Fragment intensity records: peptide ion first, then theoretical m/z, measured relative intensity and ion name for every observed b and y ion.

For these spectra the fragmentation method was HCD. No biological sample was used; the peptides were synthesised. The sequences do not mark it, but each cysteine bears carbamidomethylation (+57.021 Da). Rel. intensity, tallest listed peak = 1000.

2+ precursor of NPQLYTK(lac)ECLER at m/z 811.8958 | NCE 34
175.119: 1000 (y1+) / 212.103: 298 (b2+) / 304.162: 146 (y2+) / 340.162: 783 (b3+) / 417.246: 110 (y3+) / 453.246: 193 (b4+)

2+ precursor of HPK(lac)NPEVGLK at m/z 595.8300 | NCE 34
147.113: 821 (y1+) / 235.119: 529 (b2+) / 260.197: 173 (y2+) / 317.218: 388 (y3+) / 388.190: 74 (b6++) / 416.287: 378 (y4+) /
435.235: 54 (b3+) / 527.301: 895 (y9++) / 549.278: 182 (b4+) / 642.382: 456 (y6+) / 756.425: 410 (y7+) / 775.373: 1000 (b6+) /
874.442: 58 (b7+) / 931.463: 127 (b8+) / 956.541: 285 (y8+) / 1044.547: 125 (b9+) / 1053.594: 782 (y9+)

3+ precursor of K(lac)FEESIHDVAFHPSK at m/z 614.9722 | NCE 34
147.113: 553 (y1+) / 234.145: 332 (y2+) / 331.198: 1000 (y3+) / 348.192: 194 (b2+) / 468.257: 110 (y4+) / 477.234: 153 (b3+) /
519.262: 265 (y9++) / 529.743: 129 (b8++) / 579.277: 121 (b9++) / 606.277: 130 (b4+) / 614.796: 417 (b10++) / 615.325: 462 (y5+) /
748.362: 192 (y13++) / 785.430: 250 (y7+) / 821.897: 195 (y14++) / 900.457: 345 (y8+) / 1037.516: 396 (y9+) / 1228.584: 109 (b10+)

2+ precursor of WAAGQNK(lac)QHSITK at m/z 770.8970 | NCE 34
147.113: 268 (y1+) / 248.160: 607 (y2+) / 258.124: 1000 (b2+) / 329.161: 246 (b3+) / 361.245: 143 (y3+) / 386.182: 61 (b4+) /
448.277: 407 (y4+) / 514.241: 60 (b5+) / 578.309: 48 (y9++) / 585.336: 635 (y5+) / 590.778: 73 (b10++) / 606.820: 338 (y10++) /
642.339: 601 (y11++) / 677.857: 368 (y12++) / 713.394: 233 (y6+) / 828.400: 64 (b7+) / 913.510: 296 (y7+) / 1027.553: 483 (y8+) /
1093.517: 79 (b9+) / 1155.612: 133 (y9+) / 1180.549: 130 (b10+) / 1212.633: 518 (y10+) / 1283.670: 725 (y11+) / 1354.707: 232 (y12+)

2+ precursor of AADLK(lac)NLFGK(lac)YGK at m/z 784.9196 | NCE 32
143.081: 261 (b2+) / 147.113: 235 (y1+) / 204.134: 282 (y2+) / 258.108: 1000 (b3+) / 367.198: 403 (y3+) / 371.193: 179 (b4+) /
386.205: 37 (y6++) / 399.721: 36 (b7++) / 442.747: 15 (y7++) / 567.314: 39 (y4+) / 571.309: 122 (b5+) / 624.335: 334 (y5+) /
656.369: 95 (y10++) / 749.401: 34 (y12++) / 771.404: 626 (y6+) / 798.436: 96 (b7+) / 884.488: 279 (y7+) / 945.504: 39 (b8+) /
998.531: 400 (y8+) / 1198.647: 324 (y9+) / 1311.731: 22 (y10+)

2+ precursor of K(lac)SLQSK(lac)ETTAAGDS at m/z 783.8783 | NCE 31
106.050: 586 (y1+) / 221.077: 969 (y2+) / 278.098: 441 (y3+) / 288.155: 792 (b2+) / 349.135: 665 (y4+) / 401.239: 546 (b3+) /
420.173: 351 (y5+) / 473.248: 589 (b7++) / 521.220: 141 (y6+) / 523.772: 205 (b8++) / 529.298: 1000 (b4+) / 574.296: 42 (b9++) /
609.814: 47 (b10++) / 616.330: 235 (b5+) / 622.268: 90 (y7+) / 645.333: 56 (b11++) / 731.357: 14 (b13++) / 751.310: 36 (y8+) /
816.446: 294 (b6+) / 945.489: 354 (b7+) / 951.427: 21 (y9+) / 1046.536: 92 (b8+) / 1147.584: 66 (b9+) / 1218.621: 59 (b10+) /
1279.601: 5 (y12+) / 1289.658: 11 (b11+) / 1346.680: 12 (b12+)

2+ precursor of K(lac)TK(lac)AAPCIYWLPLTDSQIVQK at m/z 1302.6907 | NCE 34
147.113: 147 (y1+) / 275.171: 120 (y2+) / 302.171: 348 (b2+) / 374.240: 198 (y3+) / 487.324: 95 (y4+) / 502.287: 643 (b3+) /
573.324: 371 (b4+) / 615.382: 62 (y5+) / 644.361: 198 (b5+) / 702.414: 260 (y6+) / 817.441: 157 (y7+) / 918.489: 206 (y8+) /
1128.626: 1000 (y10+) / 1241.710: 187 (y11+) / 1427.789: 87 (y12+) / 1590.853: 123 (y13+)

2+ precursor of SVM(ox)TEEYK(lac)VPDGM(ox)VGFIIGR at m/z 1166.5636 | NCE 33
175.119: 64 (y1+) / 187.108: 38 (b2+) / 232.140: 148 (y2+) / 334.143: 137 (b3+) / 345.224: 101 (y3+) / 435.191: 49 (b4+) /
458.309: 79 (y4+) / 564.233: 48 (b5+) / 589.305: 13 (y11++) / 605.377: 17 (y5+) / 662.398: 108 (y6+) / 693.276: 75 (b6+) /
761.467: 57 (y7+) / 856.339: 51 (b7+) / 965.524: 173 (y9+) / 1056.455: 54 (b8+) / 1073.513: 11 (y18++) / 1080.551: 23 (y10+) /
1155.524: 23 (b9+) / 1177.603: 1000 (y11+) / 1276.672: 209 (y12+) / 1476.788: 108 (y13+) / 1639.851: 53 (y14+) / 1768.894: 22 (y15+)

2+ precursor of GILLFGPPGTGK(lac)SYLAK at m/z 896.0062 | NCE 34
147.113: 89 (y1+) / 171.113: 358 (b2+) / 218.150: 118 (y2+) / 284.197: 1000 (b3+) / 331.234: 63 (y3+) / 397.281: 102 (b4+) /
494.297: 56 (y4+) / 544.349: 16 (b5+) / 547.298: 84 (y10++) / 581.329: 119 (y5+) / 595.824: 356 (y11++) / 624.335: 19 (y12++) /
781.445: 44 (y6+) / 838.467: 105 (y7+) / 939.515: 48 (y8+) / 996.536: 152 (y9+) / 1093.589: 437 (y10+) / 1190.642: 770 (y11+) /
1247.663: 626 (y12+) / 1394.731: 271 (y13+) / 1507.816: 36 (y14+)

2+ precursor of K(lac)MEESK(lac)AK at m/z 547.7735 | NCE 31
147.113: 169 (y1+) / 218.150: 140 (y2+) / 332.164: 232 (b2+) / 418.266: 92 (y3+) / 447.715: 4 (y7++) / 461.206: 95 (b3+) /
474.721: 1 (b7++) / 505.298: 208 (y4+) / 590.249: 22 (b4+) / 634.341: 203 (y5+) / 677.281: 21 (b5+) / 763.383: 1000 (y6+) /
877.397: 21 (b6+) / 894.424: 534 (y7+) / 948.434: 6 (b7+)

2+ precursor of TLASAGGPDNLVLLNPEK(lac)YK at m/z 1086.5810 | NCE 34
147.113: 112 (y1+) / 215.139: 408 (b2+) / 286.176: 92 (b3+) / 310.176: 130 (y2+) / 510.292: 288 (y3+) / 736.388: 1000 (y5+) /
850.430: 631 (y6+) / 963.515: 285 (y7+) / 997.495: 94 (b11+) / 1076.599: 522 (y8+) / 1175.667: 373 (y9+) / 1288.751: 59 (y10+) /
1402.794: 95 (y11+) / 1614.874: 59 (y13+) / 1728.917: 89 (y15+)